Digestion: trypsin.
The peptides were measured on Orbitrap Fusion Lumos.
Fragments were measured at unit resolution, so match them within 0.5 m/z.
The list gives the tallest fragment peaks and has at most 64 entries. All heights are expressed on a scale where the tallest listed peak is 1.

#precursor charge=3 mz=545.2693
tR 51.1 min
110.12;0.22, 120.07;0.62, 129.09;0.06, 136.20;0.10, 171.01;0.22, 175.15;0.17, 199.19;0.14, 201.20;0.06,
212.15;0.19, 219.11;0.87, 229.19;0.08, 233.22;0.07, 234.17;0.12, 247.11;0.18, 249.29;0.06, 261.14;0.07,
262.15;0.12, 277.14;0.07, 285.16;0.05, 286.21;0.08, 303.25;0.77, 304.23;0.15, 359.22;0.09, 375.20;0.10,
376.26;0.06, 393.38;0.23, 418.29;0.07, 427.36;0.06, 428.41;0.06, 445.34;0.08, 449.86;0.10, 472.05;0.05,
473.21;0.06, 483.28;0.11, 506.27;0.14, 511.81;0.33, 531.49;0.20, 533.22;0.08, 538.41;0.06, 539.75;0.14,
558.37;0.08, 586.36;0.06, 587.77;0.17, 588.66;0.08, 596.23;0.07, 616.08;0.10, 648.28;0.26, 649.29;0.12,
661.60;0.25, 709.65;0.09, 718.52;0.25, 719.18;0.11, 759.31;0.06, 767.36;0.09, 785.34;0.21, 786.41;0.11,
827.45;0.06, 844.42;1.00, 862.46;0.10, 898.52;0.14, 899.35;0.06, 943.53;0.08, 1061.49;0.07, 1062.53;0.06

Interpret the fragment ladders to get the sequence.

The 3+ precursor ion, m/z 545.2693, has neutral mass 1632.786 Da.

Here is the y series, read from the C-terminus and starting from water plus a proton (19.018):
y1 175.15: +156.13 = R
y2 303.25: +128.10 = K/Q
y3 418.29: +115.04 = D
y4 533.22: +114.93 = D
y5 648.28: +115.06 = D
y6 785.34: +137.06 = H
y7 898.52: +113.18 = L/I
y8 1061.49: +162.97 = Y
The last y ion falls 572.30 short of MH+, which corresponds to residues not identified by this step

From these steps alone: {572.30}YLHDDD(K/Q)R. Each L may be isoleucine.

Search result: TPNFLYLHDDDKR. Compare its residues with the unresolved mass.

572.30: TPNFL, 572.296 by calculation
Whole peptide: calculated 1632.790 Da, measured 1632.786.

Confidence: 99%
Explained peaks:
immonium H: 110.12
immonium F: 120.07
immonium Y: 136.20
y(1): 175.15
b(2): 199.19
y(2)-NH3: 286.21
y(2): 303.25
y(6)^2+: 393.38
y(3): 418.29
y(7)^2+: 449.86
y(12)^3+: 511.81
y(8)^2+: 531.49
y(4): 533.22
y(9)^2+: 587.77
y(5): 648.28
y(5) M+1: 649.29
y(10)^2+: 661.60
y(11)^2+: 718.52
y(12)^2+ or y(6)-H2O: 767.36
y(6): 785.34
y(6) M+1: 786.41
y(7): 898.52
y(7) M+1: 899.35
y(8): 1061.49